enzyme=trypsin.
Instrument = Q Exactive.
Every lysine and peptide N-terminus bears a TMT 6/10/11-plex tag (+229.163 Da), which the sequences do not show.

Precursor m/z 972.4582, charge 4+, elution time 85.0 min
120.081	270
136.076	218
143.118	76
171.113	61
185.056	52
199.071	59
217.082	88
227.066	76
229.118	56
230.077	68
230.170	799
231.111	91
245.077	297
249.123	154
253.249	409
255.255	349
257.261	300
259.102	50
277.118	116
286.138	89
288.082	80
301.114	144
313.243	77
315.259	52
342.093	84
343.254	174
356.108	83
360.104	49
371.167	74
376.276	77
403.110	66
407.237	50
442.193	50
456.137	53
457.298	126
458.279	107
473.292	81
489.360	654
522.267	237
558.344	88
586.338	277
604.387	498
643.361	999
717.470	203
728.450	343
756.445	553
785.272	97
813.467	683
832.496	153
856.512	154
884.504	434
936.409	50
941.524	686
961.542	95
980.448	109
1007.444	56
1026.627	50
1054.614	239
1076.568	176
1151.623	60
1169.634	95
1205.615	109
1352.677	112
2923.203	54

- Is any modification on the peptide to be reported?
  No, there is none to report.

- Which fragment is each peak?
  y2 489.360 | y3 604.387 | y4 717.470 | y5 832.496 | y6 961.542 | y7 1076.568 | y8 1205.615 | y9 1352.677 | b1 343.254 | b2 457.298 | b3 586.338 | b4 643.361 | b5 756.445 | b6 813.467 | b7 884.504 | b8 941.524 | b9 1054.614 | b10 1169.634 | b10-H2O 1151.623 | a1 315.259 | a3 558.344 | a5 728.450 | a7 856.512 | internal GI-CO 143.118 | internal GI 171.113 | internal DE-CO 217.082 | internal DE-H2O 227.066 | internal LD 229.118 | internal ND 230.077 | internal DE 245.077 | internal EF-CO 249.123 | internal EF 277.118 | internal GLD 286.138 | internal DDG 288.082 | internal NEG 301.114 | internal EDD-H2O 342.093 | internal EDD 360.104 | internal DDGD 403.110 | internal DK 473.292 | imm. F 120.081 | imm. Y 136.076 | whole tag 230.170

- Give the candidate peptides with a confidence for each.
  LNEGIGAGLDEEDDGDANDYIEFEDEDIDKI, probability 99%

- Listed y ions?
  y2, y3, y4, y5, y6, y7, y8 and y9.

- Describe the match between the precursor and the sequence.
  The m/z should be 972.4534 in theory, so the error is +4.9 ppm.